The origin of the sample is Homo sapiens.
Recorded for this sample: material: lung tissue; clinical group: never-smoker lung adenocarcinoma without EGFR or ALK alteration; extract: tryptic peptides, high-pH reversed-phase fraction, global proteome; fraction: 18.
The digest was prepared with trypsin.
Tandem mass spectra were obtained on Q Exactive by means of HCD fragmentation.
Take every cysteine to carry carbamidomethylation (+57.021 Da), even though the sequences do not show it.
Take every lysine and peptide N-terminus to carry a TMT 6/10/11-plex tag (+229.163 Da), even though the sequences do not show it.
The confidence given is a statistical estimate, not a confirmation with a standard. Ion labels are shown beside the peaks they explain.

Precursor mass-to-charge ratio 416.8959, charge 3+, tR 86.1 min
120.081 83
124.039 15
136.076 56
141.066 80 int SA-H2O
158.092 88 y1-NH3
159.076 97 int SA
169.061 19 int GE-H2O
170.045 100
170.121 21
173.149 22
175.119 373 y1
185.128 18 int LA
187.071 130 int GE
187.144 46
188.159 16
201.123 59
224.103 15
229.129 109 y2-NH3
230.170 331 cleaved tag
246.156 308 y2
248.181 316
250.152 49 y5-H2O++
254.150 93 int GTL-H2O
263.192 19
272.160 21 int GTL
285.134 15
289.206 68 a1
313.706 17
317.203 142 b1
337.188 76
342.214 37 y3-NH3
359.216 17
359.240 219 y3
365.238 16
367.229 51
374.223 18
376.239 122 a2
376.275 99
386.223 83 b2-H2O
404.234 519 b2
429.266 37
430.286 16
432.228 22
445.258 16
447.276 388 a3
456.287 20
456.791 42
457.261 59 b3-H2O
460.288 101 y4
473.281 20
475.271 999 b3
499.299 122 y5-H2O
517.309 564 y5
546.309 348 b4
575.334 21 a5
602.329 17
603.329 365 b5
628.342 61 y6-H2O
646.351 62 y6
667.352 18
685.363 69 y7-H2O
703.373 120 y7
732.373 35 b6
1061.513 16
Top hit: SSAAGEGTLAR (prob. 0.99)
Molecular formula: C48[13C]4H90N15[15N]O19
Monoisotopic mass: 1247.6673 Da
Precursor error: -1.1 ppm
Bond coverage: 10 of 10
Protein: Latent-transforming growth factor beta-binding protein 2 (LTBP2, Q14767)
Location: 249-259
Organism: Homo sapiens
Neutral mass: 1247.666 Da
Residues whose order the peaks leave open: none